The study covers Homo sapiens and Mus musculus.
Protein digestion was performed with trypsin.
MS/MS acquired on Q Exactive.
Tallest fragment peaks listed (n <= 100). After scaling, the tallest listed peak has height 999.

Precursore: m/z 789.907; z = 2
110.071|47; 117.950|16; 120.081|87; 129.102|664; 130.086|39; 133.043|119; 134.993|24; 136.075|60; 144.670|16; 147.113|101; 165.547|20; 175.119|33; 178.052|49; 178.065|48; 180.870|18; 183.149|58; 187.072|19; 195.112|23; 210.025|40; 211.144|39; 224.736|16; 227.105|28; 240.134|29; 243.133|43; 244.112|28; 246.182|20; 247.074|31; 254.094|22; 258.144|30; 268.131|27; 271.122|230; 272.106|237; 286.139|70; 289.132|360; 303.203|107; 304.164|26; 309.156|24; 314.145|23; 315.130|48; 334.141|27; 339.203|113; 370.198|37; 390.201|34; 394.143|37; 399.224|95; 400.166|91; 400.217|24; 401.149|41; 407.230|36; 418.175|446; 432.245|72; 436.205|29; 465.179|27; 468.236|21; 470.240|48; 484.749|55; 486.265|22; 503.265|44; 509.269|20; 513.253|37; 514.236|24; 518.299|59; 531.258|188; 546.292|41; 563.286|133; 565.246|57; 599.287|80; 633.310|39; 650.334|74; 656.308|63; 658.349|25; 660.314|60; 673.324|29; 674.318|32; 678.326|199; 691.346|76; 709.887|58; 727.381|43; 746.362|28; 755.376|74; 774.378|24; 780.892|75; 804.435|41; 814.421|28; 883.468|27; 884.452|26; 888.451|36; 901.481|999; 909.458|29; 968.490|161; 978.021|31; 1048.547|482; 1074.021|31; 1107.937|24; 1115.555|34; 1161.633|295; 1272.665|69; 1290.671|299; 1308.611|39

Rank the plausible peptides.
C(+57.02)KELFPIQMEGVK [confident]

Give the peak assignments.
y8	901.481
y1-H2O	129.102
y9	1048.547
b3	418.175
b2	289.132
y11	1290.671
y10	1161.633
b2-NH3	272.106
b2-H2O	271.122
b5	678.326
b4	531.258
y5	563.286
a1	133.043
int. PIQ	339.203
y3	303.203
y1	147.113
b3-H2O	400.166
Imm-F	120.081
int. PIQME	599.287
y6	691.346
parent-H2O++	780.892
a5	650.334
y4	432.245
int. EGV	286.139
y11-H2O	1272.665
int. PIQMEG	656.308
b5-H2O	660.314
int. KELF	518.299
y12++	709.887
int. PI-CO	183.149
int. PIQM	470.240
a4	503.265
int. EL	243.133
b3-NH3	401.149
y7	804.435
y1-NH3	130.086
int. PI	211.144
b4-H2O	513.253
int. ELF	390.201
y6-NH3	674.318
int. KE	258.144
int. KE-H2O	240.134
y8-H2O	883.468
int. EGV-H2O	268.131
y8-NH3	884.452
b4-NH3	514.236
y2	246.182
int. EG	187.072

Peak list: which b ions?
b2, b3, b4 and b5.

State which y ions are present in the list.
y1, y2, y3, y4, y5, y6, y7, y8, y9, y10, y11 and y12.